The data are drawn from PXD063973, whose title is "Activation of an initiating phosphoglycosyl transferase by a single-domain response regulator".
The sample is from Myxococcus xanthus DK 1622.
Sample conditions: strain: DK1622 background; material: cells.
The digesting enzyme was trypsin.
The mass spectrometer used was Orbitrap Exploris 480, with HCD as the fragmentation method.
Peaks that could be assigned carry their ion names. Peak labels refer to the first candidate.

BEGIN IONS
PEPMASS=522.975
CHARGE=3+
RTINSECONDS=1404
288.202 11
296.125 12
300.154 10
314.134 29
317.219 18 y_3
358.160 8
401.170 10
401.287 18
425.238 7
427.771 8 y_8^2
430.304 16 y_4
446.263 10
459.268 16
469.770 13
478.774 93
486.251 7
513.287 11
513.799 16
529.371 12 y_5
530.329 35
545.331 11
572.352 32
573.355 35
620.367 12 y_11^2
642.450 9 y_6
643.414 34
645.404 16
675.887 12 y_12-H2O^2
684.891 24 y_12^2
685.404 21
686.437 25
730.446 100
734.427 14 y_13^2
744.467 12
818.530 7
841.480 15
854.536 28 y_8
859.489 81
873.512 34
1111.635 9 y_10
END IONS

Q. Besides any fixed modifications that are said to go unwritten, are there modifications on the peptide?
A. No, there is none to report.

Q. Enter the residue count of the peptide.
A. Length: 14 residues.

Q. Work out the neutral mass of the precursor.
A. The m/z less the proton mass (1.00728), all multiplied by 3, is 1565.903 Da.

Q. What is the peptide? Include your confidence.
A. VVEKEQPDLVILGK
Estimated confidence: 99%
Runners-up: none
Apparently also in the isolation window: SPESLELIR, charge 2, m/z 522.29; its peaks: 288.20 -> y_2, 314.13 -> b_3, 401.17 -> b_4, 401.29 -> y_3, 530.33 -> y_4, 643.41 -> y_5, 730.45 -> y_6, 859.49 -> y_7